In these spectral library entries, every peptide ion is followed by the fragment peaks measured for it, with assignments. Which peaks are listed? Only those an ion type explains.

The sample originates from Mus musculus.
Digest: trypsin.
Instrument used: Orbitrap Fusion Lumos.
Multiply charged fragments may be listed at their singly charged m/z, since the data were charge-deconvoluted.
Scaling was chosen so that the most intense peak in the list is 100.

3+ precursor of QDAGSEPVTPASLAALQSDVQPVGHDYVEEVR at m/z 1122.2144
169.133/3 "PV-CO internal", 175.119/7 "y1", 197.129/5 "PV internal", 226.081/4 "b2-H2O", 244.094/9 "b2",
274.186/6 "y2", 298.103/9 "b3-NH3", 298.176/10 "PVT internal", 315.130/6 "b3", 355.127/9 "b4-NH3",
440.251/7 "PASLA internal", 442.158/7 "b5-NH3", 459.181/4 "b5", 532.266/4 "y4", 570.216/11 "b6-H2O",
571.207/4 "b6-NH3", 588.227/9 "b6", 784.338/4 "b8", 794.404/12 "y6", 868.378/4 "b9-NH3",
885.383/4 "b9", 909.433/8 "y7", 1046.495/5 "y8", 1056.525/4 "y19²⁺", 1103.514/22 "y9",
1202.583/4 "y10", 1299.633/98 "y11", 1410.661/7 "y12-NH3", 1427.698/16 "y12", 1526.751/24 "y13",
1641.781/8 "y14", 1728.813/21 "y15", 1821.873/4 "b19-NH3", 1856.870/7 "y16", 2225.129/11 "y20",
2480.236/82 "y23", 2581.270/22 "y24", 2777.403/100 "y26"
Conf.: near certain

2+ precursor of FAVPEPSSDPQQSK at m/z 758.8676
129.102/6 "y1-H2O", 147.113/4 "y1", 191.118/9 "a2", 199.108/13 "PE-CO internal", 219.113/28 "b2",
227.103/19 "PE internal", 318.182/3 "b3", 362.205/2 "y3", 387.151/7 "PSSD internal", 587.317/39 "y5",
613.248/4 "PEPSSD internal", 649.814/2 "y12²⁺", 702.341/2 "y6", 789.375/7 "y7", 876.408/6 "y8",
955.445/2 "y9-H2O", 956.434/2 "y9-NH3", 973.462/100 "y9", 1102.502/5 "y10", 1181.542/3 "y11-H2O",
1199.558/44 "y11"
Conf.: near certain

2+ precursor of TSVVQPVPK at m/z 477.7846
101.071/4 "Imm-Q", 129.102/11 "y1-H2O", 130.086/5 "y1-NH3", 147.113/11 "y1", 159.113/15 "SV-CO internal",
161.092/40 "a2", 169.133/10 "PV-CO internal", 171.076/15 "b2-H2O", 171.149/11 "VV-CO internal", 187.108/6 "SV internal",
189.087/35 "b2", 197.128/7 "PV internal", 198.124/4 "QP-CO internal", 199.144/7 "VV internal", 226.118/6 "QP internal",
226.155/13 "y2-H2O", 228.134/31 "VQ internal", 244.166/100 "y2", 270.145/34 "b3-H2O", 288.156/13 "b3",
325.187/22 "VQP internal", 327.203/13 "VVQ internal", 387.225/5 "b4", 414.234/8 "SVVQ internal", 424.255/15 "VVQP internal",
440.287/55 "y4", 551.319/39 "y5-NH3", 568.346/8 "y5", 667.412/54 "y6", 766.480/43 "y7",
853.513/12 "y8"
Conf.: near certain

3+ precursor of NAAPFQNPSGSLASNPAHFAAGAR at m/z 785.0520
175.119/18 "y1", 186.087/32 "b2", 217.135/19 "PF-CO internal", 240.098/11 "b3-NH3", 245.129/12 "PF internal",
257.124/13 "b3", 276.135/11 "FQ internal", 283.140/9 "NPA internal", 487.226/11 "PFQN internal", 592.319/12 "y6",
713.864/8 "y15²⁺", 729.381/12 "y7", 757.376/9 "y16²⁺", 897.467/48 "y9", 1011.502/14 "y10",
1040.508/12 "y21-NH3²⁺", 1098.543/18 "y11", 1169.580/14 "y12", 1282.664/11 "y13", 1426.710/10 "y15",
1513.743/9 "y16", 1610.799/100 "y17", 1724.848/29 "y18", 2097.019/49 "y21"
Conf.: near certain

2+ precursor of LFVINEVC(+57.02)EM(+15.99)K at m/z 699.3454
129.102/15 "y1-H2O", 133.043/11 "Imm-C(cam)", 147.112/14 "y1", 233.165/63 "a2", 261.160/100 "b2",
360.229/21 "b3", 474.269/13 "FVIN internal", 519.223/15 "y4-CH4SO", 583.223/17 "y4", 587.353/12 "b5",
618.297/10 "y5-CH4SO", 682.299/14 "y5", 811.338/14 "y6", 861.380/32 "y7-CH4SO", 925.379/37 "y7",
974.468/40 "y8-CH4SO", 1038.460/33 "y8", 1073.531/32 "y9-CH4SO", 1137.533/22 "y9"
Conf.: near certain